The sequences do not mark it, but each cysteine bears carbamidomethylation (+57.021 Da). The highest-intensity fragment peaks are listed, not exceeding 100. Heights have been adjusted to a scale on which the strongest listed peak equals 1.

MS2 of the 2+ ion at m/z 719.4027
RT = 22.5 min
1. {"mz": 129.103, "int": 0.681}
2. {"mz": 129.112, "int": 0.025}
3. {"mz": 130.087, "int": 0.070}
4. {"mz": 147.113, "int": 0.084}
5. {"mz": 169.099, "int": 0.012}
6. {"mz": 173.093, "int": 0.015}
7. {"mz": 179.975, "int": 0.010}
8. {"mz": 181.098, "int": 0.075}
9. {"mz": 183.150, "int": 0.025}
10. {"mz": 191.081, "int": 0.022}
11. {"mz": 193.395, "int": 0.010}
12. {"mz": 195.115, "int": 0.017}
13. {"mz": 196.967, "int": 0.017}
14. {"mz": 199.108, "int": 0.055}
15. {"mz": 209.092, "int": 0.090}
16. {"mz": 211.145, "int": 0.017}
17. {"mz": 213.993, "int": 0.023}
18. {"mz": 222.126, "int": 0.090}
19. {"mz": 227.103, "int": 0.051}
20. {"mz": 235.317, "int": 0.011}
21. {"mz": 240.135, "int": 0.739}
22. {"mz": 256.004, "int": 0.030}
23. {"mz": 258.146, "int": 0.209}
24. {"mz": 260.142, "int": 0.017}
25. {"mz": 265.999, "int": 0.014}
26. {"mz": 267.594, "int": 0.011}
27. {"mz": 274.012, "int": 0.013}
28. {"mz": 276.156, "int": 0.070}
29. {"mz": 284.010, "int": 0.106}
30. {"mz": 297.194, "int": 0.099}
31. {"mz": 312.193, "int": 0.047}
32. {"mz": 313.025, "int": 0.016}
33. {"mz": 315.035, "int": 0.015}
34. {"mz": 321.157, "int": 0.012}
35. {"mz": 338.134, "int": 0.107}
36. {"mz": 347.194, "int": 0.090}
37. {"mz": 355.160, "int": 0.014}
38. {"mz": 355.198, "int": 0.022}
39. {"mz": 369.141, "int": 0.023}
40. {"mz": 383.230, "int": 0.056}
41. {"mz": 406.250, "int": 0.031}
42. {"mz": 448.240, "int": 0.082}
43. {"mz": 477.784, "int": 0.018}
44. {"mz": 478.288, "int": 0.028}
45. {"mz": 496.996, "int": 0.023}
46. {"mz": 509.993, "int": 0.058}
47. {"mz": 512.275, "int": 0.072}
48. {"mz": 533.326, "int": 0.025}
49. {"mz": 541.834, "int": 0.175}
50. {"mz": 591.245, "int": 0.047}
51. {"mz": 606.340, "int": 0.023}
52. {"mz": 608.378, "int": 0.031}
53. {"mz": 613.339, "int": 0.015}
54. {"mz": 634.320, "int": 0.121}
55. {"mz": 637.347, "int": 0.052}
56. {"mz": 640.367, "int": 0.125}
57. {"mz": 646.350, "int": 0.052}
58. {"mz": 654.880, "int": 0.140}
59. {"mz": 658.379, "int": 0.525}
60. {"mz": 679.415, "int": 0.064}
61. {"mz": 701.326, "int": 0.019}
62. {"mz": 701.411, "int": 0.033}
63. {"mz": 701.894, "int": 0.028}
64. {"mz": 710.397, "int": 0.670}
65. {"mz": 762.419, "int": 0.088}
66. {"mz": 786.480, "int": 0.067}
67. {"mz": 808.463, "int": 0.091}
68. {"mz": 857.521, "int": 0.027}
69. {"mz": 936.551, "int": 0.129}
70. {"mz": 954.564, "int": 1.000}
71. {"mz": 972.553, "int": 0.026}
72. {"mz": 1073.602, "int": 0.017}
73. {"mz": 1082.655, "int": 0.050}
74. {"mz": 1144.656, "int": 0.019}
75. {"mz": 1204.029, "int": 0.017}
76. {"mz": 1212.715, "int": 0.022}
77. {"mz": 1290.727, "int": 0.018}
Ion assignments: {"954.564": "y9", "129.103": "y1-H2O", "710.397": "parent-H2O(2+)", "658.379": "y6", "258.146": "y2-H2O", "541.834": "y10(2+)", "654.880": "y12(2+)", "936.551": "y9-H2O", "640.367": "y6-H2O", "634.320": "b6-H2O", "338.134": "b3-H2O", "297.194": "int KPA", "209.092": "b2-H2O", "347.194": "y3", "762.419": "b7-H2O", "147.113": "y1", "448.240": "y4", "512.275": "int PLTAE", "276.156": "y2", "130.087": "y1-NH3", "786.480": "y7", "383.230": "int PLTA", "199.108": "a2", "637.347": "b12-H2O(2+)", "646.350": "b12(2+)", "227.103": "b2", "1082.655": "y10", "312.193": "int PLT", "608.378": "int PAKPLT", "972.553": "b9-H2O", "183.150": "int PL-CO", "533.326": "y10-NH3(2+)", "355.198": "int PEK", "477.784": "y9(2+)", "1073.602": "b10-H2O", "211.145": "int PL", "173.093": "int TA", "169.099": "int PA"}
Ranked matches:
#1 EPEKPAKPLTAEK (0.99)
Modifications: none
Elemental formula: C64H108N16O21
Calculated monoisotopic mass: 1436.7875 Da
Species: Homo sapiens
Precursor neutral mass: 1436.791 Da
Residues whose order the peaks leave open: P5-A6, P8-L9

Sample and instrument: The analysed material came from Homo sapiens. Proteolysis: trypsin. Ions fragmented via HCD.